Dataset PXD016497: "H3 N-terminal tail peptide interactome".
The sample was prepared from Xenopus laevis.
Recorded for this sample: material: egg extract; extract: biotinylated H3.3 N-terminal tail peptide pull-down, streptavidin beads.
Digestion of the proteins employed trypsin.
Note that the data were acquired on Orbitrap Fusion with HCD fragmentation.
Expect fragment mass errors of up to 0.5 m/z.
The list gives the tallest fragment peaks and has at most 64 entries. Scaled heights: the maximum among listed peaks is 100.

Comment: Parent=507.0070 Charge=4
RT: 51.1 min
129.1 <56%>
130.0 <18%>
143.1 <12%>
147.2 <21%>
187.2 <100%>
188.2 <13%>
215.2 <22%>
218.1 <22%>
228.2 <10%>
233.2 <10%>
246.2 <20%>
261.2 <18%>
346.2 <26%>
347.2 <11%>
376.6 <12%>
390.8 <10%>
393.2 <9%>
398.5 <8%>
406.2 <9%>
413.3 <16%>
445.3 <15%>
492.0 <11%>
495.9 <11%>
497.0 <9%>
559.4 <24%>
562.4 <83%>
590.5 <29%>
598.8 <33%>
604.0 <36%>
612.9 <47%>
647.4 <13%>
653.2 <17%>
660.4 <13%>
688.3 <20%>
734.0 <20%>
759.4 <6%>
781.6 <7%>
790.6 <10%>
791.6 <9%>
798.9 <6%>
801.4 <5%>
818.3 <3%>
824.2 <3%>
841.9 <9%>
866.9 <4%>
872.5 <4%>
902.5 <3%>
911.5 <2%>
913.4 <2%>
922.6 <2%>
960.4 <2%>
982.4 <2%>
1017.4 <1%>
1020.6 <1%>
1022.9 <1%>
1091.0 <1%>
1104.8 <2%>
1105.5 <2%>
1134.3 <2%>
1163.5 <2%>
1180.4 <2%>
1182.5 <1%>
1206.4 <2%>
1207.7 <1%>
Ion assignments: 129.1 = y1-H2O | 147.2 = y1 | 187.2 = a2 | 215.2 = b2 | 218.1 = y2 | 346.2 = y3 | 445.3 = y4 | 495.9 = b9-H2O 2+ | 559.4 = y5 | 562.4 = b10 2+ | 604.0 = b11-H2O 2+ | 612.9 = b11 2+ | 660.4 = b12-H2O 2+ | 688.3 = y6 | 734.0 = b13 2+ | 798.9 = y14 2+ | 801.4 = y7 | 902.5 = y8
Rank 1: TITLEVEPSDTIENVKAK plus a calcium ion in place of two protons (+37.947 Da), site not determined
Posterior probability: 90%
Measured neutral mass: 2023.999 Da